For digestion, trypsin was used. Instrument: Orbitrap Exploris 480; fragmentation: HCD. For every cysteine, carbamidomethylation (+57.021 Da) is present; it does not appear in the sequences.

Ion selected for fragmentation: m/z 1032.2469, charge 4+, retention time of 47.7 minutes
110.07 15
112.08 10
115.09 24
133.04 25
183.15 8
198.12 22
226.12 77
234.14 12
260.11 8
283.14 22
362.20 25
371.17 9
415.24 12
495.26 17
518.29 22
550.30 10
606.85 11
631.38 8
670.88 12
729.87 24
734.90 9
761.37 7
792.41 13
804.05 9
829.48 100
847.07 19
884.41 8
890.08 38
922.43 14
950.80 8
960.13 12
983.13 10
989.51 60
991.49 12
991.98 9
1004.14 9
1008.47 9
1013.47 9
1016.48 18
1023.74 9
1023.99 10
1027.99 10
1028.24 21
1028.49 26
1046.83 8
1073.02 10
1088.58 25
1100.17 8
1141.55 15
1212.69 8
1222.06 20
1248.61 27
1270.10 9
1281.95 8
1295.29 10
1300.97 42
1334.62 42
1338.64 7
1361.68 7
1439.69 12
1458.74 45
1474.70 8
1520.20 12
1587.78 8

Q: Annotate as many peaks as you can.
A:
110.07 immonium H
133.04 immonium C(cam)
198.12 a(2)
226.12 b(2)
234.14 y(2)
260.11 int. CV
283.14 b(3)
362.20 y(4)
371.17 int. PLC
415.24 y(8)^2+
495.26 y(9)^2+
518.29 y(5)
550.30 b(10)^2+
606.85 b(11)^2+
631.38 y(6)
670.88 b(12)^2+
729.87 y(13)^2+
734.90 b(13)^2+
761.37 b(19)^3+
792.41 b(7)
804.05 b(20)^3+
829.48 y(8)
847.07 b(21)^3+
890.08 b(22)^3+
922.43 b(23)^3+
960.13 b(24)^3+
989.51 y(9)
1013.47 b(25)^3+
1016.48 b(17)^2+
1027.99 p-NH3^4+
1028.24 p-NH3^4+ isotope
1028.49 p-NH3^4+ 2nd isotope
1073.02 b(18)^2+
1088.58 y(10)
1141.55 b(19)^2+
1212.69 b(11)
1248.61 y(11)
1270.10 b(21)^2+
1281.95 y(32)^3+
1300.97 y(33)^3+
1334.62 b(22)^2+
1361.68 y(12)
1439.69 b(24)^2+
1458.74 y(13)
1587.78 y(14)

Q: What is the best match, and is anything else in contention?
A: PQGPQQRPPLLQQCCNELHQEEPLCVCPTLK(fo)GASK
Match confidence: high, 90%
Other possibilities: nothing close

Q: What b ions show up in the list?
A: b2, b3, b7, b10, b11, b12, b13, b17, b18, b19, b20, b21, b22, b23, b24 and b25.

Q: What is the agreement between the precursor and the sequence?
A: The calculated m/z is 1032.2486, so the error is -1.6 ppm.

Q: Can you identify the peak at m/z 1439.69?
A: The annotation at m/z 1439.69 is b(24)^2+, which stands for the first 24 residues (PQGPQQRPPLLQQCCNELHQEEPL), charge 2+.